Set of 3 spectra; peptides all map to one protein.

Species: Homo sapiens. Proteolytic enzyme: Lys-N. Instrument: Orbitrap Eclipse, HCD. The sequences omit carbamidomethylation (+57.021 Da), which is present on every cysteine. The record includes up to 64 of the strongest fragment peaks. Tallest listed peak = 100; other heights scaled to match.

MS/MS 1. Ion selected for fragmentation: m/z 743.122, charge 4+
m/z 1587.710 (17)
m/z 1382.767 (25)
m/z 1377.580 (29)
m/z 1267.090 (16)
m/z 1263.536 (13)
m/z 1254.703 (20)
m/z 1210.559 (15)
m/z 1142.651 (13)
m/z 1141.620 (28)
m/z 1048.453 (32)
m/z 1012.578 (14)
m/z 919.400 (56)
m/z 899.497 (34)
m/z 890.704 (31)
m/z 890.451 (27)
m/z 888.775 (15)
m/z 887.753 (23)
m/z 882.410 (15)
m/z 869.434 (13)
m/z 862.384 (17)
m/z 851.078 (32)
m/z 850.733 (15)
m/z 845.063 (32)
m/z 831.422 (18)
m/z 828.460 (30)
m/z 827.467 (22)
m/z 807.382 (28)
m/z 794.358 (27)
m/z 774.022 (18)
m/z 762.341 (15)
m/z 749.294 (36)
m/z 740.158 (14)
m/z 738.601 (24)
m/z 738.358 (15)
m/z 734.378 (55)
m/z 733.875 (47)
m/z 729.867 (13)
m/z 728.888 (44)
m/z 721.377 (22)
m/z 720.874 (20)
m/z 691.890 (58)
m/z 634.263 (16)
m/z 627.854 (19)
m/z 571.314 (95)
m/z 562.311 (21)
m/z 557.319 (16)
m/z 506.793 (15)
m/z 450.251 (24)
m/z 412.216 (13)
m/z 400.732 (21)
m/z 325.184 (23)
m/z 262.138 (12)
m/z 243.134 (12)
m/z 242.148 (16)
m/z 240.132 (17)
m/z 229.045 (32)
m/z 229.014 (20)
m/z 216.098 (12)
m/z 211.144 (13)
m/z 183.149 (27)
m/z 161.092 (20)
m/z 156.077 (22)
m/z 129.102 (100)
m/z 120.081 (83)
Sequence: KAKTQDGVALEIQPLNSQEGIDNEEKD, probability 0.99
Explained peaks: 262.138 [y(2)]; 325.184 [int PLN]; 412.216 [int PLNS]; 450.251 [b(9)(2+)]; 506.793 [b(10)(2+)]; 562.311 [b(11)-H2O(2+)]; 571.314 [b(11)(2+)]; 627.854 [b(12)(2+)]; 634.263 [y(5)]; 691.890 [b(13)(2+)]; 749.294 [y(6)]; 794.358 [y(14)(2+)]; 828.460 [b(8)]; 862.384 [y(7)]; 899.497 [b(9)]; 919.400 [y(8)]; 1012.578 [b(10)]; 1048.453 [y(9)]; 1141.620 [b(11)]; 1254.703 [b(12)]; 1263.536 [y(11)]; 1377.580 [y(12)]; 1382.767 [b(13)]; 1587.710 [y(14)]

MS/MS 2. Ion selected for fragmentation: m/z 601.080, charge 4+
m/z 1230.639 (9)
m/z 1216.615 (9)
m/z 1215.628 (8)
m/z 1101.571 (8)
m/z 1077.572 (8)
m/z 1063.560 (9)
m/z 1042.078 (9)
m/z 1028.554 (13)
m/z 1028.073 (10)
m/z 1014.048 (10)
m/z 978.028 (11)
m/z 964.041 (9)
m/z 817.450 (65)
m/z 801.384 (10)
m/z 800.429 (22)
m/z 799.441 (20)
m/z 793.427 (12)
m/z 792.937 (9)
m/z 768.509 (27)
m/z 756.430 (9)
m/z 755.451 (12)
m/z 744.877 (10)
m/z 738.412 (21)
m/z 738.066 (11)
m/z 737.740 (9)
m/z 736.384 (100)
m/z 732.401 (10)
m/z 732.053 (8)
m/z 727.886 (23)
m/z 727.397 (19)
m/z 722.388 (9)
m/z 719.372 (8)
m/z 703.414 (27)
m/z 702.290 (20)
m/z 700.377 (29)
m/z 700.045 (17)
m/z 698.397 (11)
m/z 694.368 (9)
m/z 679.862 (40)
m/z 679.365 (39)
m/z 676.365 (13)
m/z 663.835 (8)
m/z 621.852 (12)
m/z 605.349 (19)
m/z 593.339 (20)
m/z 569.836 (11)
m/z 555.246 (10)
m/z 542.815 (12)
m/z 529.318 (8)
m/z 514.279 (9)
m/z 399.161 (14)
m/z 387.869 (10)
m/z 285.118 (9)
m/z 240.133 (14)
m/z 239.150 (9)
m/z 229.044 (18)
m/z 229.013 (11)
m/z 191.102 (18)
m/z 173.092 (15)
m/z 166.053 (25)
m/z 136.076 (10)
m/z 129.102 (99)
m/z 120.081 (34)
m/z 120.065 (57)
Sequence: KQAGITVRMVTGDNINTARAIAT, probability 0.99
Explained peaks: 120.065 [y(1)]; 120.081 [b(2)-H2O(2+)]; 173.092 [y(2)-H2O]; 191.102 [y(2)]; 239.150 [b(2)-H2O]; 240.133 [b(2)-NH3]; 514.279 [y(10)-NH3(2+)]; 542.815 [b(10)(2+)]; 593.339 [b(11)(2+)]; 621.852 [b(12)(2+)]; 676.365 [b(19)(3+)]; 679.365 [b(13)(2+)]; 679.862 [b(13)(2+) isotope]; 700.045 [b(20)(3+)]; 700.377 [b(20)(3+) isotope]; 703.414 [y(7)]; 727.886 [b(14)-NH3(2+)]; 736.384 [b(14)(2+)]; 737.740 [b(21)(3+)]; 792.937 [b(15)(2+)]; 799.441 [y(8)-H2O]; 800.429 [y(8)-NH3]; 817.450 [y(8)]; 1014.048 [b(19)(2+)]; 1028.554 [y(20)-H2O(2+)]; 1216.615 [y(12)]

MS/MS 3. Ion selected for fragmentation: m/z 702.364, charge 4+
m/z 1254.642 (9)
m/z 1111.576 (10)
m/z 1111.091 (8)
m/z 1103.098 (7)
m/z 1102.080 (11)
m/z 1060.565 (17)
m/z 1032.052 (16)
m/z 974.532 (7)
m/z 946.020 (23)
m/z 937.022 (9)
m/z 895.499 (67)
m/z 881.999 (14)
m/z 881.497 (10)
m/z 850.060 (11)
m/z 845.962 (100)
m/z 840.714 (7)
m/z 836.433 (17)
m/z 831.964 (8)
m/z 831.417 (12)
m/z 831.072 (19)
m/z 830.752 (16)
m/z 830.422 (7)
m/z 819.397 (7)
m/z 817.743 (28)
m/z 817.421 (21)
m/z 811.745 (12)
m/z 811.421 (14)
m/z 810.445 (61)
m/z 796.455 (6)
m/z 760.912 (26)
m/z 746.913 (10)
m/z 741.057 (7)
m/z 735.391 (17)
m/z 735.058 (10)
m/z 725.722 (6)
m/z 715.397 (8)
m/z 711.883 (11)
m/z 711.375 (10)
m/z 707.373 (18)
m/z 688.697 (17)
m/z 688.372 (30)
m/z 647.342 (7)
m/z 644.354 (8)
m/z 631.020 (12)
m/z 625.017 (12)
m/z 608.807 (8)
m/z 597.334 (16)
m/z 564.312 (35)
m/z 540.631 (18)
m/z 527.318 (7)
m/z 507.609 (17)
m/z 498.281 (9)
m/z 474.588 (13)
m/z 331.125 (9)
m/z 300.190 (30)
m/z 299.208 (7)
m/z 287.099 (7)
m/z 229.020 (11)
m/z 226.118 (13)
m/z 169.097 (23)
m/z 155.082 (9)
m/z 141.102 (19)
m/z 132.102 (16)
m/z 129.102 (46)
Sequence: KGIIDSTVGEHRQVVAVTGDGTNDGPAL, probability 0.99
Explained peaks: 132.102 [y(1)]; 141.102 [b(3)-H2O(2+)]; 155.082 [int GP]; 169.097 [b(2)-NH3]; 226.118 [int GPA]; 287.099 [int NDG]; 299.208 [b(3)]; 300.190 [y(3)]; 331.125 [int TND]; 474.588 [b(13)(3+)]; 507.609 [b(14)(3+)]; 527.318 [b(5)]; 540.631 [b(15)(3+)]; 564.312 [b(16)(3+)]; 597.334 [b(17)(3+)]; 631.020 [b(18)(3+)]; 647.342 [b(12)(2+)]; 688.372 [b(20)(3+)]; 707.373 [b(21)(3+)]; 711.375 [b(13)(2+)]; 711.883 [b(13)(2+) isotope]; 715.397 [b(7)]; 741.057 [b(22)(3+)]; 760.912 [b(14)(2+)]; 796.455 [b(8)-H2O]; 810.445 [b(15)(2+)]; 817.421 [b(24)(3+)]; 845.962 [b(16)(2+)]; 895.499 [b(17)(2+)]; 937.022 [b(18)-H2O(2+)]; 946.020 [b(18)(2+)]; 974.532 [b(19)(2+)]; 1032.052 [b(20)(2+)]; 1060.565 [b(21)(2+)]; 1102.080 [b(22)-H2O(2+)]; 1111.091 [b(22)(2+)]

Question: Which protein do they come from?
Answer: Plasma membrane calcium-transporting ATPase 4 (ATP2B4, P23634).

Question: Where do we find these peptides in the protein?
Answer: KAKTQDGVALEIQPLNSQEGIDNEEKD (312-338), KQAGITVRMVTGDNINTARAIAT (686-708), KGIIDSTVGEHRQVVAVTGDGTNDGPAL (766-793).

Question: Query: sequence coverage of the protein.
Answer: A total of 78 of 1241 residues (6%).